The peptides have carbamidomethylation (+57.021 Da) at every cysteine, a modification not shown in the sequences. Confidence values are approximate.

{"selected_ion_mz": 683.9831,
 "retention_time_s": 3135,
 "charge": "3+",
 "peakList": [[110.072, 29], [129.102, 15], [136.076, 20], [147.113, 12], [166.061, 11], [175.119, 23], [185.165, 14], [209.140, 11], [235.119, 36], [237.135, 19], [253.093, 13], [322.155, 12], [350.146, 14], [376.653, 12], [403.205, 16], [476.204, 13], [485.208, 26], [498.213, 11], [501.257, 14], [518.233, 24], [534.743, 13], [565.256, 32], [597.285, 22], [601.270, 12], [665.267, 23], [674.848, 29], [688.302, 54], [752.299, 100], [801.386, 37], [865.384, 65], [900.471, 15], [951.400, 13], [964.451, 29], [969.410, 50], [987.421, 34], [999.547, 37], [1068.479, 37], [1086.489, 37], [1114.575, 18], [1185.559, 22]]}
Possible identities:
1. MQTHVSDTSVVLSM[+15.9949]DNNR | 0.99
Elemental formula: C81H136N26O32S2
Precursor error: +0.9 ppm
Cleavages seen: 10 of 17
What each peak is: 175.119 [y1], 403.205 [y3], 518.233 [y4], 665.267 [y5], 752.299 [y6], 376.653 [y6^2], 865.384 [y7], 964.451 [y8], 498.213 [b4], 597.285 [b5], 987.421 [b9], 1086.489 [b10], 1185.559 [b11], 601.270 [y5-64], 688.302 [y6-64], 801.386 [y7-64], 969.410 [b9-18], 485.208 [b9-18^2], 1068.479 [b10-18], 534.743 [b10-18^2], 209.140 [int. HV-28], 237.135 [int. HV], 110.072 [Imm-H]

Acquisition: Taxon: Homo sapiens. Recorded for this sample: material: saliva; clinical group: healthy; fraction: 1. Method used for fragmentation: HCD.